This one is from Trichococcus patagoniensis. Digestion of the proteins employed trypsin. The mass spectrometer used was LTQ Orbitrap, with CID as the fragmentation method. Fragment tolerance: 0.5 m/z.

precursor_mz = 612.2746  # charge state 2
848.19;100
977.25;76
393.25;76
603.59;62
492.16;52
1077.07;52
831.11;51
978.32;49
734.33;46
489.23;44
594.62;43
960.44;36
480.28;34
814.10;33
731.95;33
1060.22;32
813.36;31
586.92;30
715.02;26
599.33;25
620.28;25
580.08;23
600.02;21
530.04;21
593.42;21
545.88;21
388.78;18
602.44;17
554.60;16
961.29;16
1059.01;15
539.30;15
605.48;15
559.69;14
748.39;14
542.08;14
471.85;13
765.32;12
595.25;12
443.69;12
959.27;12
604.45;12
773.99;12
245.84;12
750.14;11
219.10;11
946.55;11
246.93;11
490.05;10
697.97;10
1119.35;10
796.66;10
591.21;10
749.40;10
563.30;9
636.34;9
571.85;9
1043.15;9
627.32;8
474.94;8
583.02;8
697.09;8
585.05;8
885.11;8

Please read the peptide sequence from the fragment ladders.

Precursor (2+) at m/z 612.2746: neutral mass 1222.535 Da.

Stepping through the y ions from the C-terminus, beginning from water plus a proton (19.018):
y2 245.84: +226.82 = maybe A + R, or K/Q + V, or L/I + N; order not shown
y3 393.25: +147.41 = a gap consistent with F, or M(+15.99)
y4 492.16: +98.91 = V
y5 620.28: +128.12 = K/Q
y6 734.33: +114.05 = N
y7 848.19: +113.86 = N
y8 977.25: +129.06 = E
From the last y ion to the whole peptide (MH+): 246.29 = maybe D + M, or F + V, or M(+15.99) + V; order not shown

Starting from a proton (1.007), the b series reads from the N-terminus:
b? 731.95: +730.94 = an unresolved gap
b? 831.11: +99.16 = V
b? 1077.07: +245.96 = maybe D + M, or F + V, or M(+15.99) + V; order not shown
Gap between the last b ion and the whole peptide (MH+, less water): 128.46 = K/Q

The complement of y 245.84 lies 98.36 from b 1077.07: V

From these steps alone: <246.29>ENN(K/Q)V<147.41>V(K/Q).

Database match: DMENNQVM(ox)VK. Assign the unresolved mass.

246.29 Da is DM, whose residues add up to 246.067.
147.41 Da is M(ox), whose residues add up to 147.035.
Its calculated mass is 1222.532 Da, and the precursor gives 1222.535.

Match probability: 0.99
Labelled peaks:
245.84: y2
393.25: y3
492.16: y4
620.28: y5
734.33: y6
848.19: y7
977.25: y8
489.23: y8++
554.60: y9++
731.95: b6
831.11: b7
1077.07: b9
959.27: y8-H2O
471.85: b4-H2O
715.02: b6-NH3
219.10: a2
978.32: y8 isotope